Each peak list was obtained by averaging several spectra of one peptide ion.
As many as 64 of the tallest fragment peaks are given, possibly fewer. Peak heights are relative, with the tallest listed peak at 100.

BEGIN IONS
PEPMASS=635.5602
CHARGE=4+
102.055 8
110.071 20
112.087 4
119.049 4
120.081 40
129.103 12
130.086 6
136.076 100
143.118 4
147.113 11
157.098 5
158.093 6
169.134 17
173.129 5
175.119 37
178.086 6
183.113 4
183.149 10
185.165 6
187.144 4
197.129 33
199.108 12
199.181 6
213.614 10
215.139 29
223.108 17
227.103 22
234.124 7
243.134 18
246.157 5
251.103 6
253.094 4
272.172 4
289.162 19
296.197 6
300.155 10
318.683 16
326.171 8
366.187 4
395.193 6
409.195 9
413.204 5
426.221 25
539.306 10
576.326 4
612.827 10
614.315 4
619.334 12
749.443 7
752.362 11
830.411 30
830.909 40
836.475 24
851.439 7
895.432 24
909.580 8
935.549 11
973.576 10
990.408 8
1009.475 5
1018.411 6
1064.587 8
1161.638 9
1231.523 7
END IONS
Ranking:
#1 YSDNGSTLSAVNFPEVSLPLHGGR plus a sodium ion in place of a proton (+21.982 Da), site not determined, probability 0.99
What each peak is: 102.055: imm. E, 110.071: imm. H, 112.087: imm. R-NH3, 120.081: imm. F, 136.076: imm. Y, 158.093: y_1-NH3+, 175.119: y_1+, 187.144: internal TL-CO, 197.129: internal TL-H2O, 199.108: internal PE-CO, 213.614: y_4++, 215.139: internal TL, 223.108: a_2+, 227.103: internal PE, 251.103: b_2+, 289.162: y_3+, 318.683: y_6++, 326.171: internal PEV, 409.195: y_4-NH3+, 413.204: internal PEVS, 426.221: y_4+, 539.306: y_5+, 619.334: y_6-NH3+, 749.443: y_7+, 836.475: y_8+, 935.549: y_9+, 990.408: a_10+, 1018.411: b_10+, 1064.587: y_10+, 1161.638: y_11+, 1231.523: b_12+

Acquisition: Sample origin: Escherichia coli. For these spectra the fragmentation method was HCD.